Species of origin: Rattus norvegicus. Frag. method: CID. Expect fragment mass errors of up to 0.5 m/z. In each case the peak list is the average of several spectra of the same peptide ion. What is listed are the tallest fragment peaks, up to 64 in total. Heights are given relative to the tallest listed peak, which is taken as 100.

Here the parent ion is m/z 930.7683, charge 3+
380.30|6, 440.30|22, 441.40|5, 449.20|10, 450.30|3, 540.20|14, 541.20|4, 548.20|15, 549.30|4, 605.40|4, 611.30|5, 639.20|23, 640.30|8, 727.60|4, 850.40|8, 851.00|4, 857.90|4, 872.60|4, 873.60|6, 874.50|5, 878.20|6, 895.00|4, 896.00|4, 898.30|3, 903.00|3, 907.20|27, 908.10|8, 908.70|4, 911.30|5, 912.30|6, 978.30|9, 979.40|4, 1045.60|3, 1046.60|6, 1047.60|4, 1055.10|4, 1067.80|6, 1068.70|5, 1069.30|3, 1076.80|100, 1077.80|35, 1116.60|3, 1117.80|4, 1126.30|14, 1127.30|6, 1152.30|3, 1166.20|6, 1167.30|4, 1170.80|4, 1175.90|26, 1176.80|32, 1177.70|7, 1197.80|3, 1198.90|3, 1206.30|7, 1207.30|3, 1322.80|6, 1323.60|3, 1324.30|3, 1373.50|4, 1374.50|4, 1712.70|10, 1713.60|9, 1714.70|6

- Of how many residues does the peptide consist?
  Residues: 23.

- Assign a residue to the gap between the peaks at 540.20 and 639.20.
  That is a gap of 99.00, so it matches valine (V) (residue mass 99.07).

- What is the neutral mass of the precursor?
  The calculation (m/z − 1.00728) × 3 returns 2789.283 Da.

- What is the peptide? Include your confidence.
  C(+39.99)VHC(+57.02)VPLEPFDEDYLNHLEPPVK - 0.99

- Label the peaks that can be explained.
  y(4) (440.30) | y(4) isotope (441.40) | b(4) (540.20) | b(4) isotope (541.20) | b(5) (639.20) | b(5) isotope (640.30) | y(12)++ (727.60) | y(15)++ (907.20) | b(8) (978.30) | b(8) isotope (979.40) | y(9) (1046.60) | y(9) isotope (1047.60) | b(17)++ (1055.10) | y(18)++ (1076.80) | y(19)++ (1126.30) | b(19)++ (1175.90) | y(20)++ (1206.30) | b(22)++ (1322.80) | y(22)++ (1324.30)

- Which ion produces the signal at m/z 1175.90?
  The signal at m/z 1175.90 corresponds to b(19)++, namely the first 19 residues (CVHCVPLEPFDEDYLNHLE), charge 2+.

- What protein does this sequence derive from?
  Nuclear protein localization protein 4 homolog (Nploc4, Q9ES54), residues 138 to 160.

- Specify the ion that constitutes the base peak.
  The identity of the m/z 1076.80 peak is y(18)++: the last 18 residues (PLEPFDEDYLNHLEPPVK), charge 2+.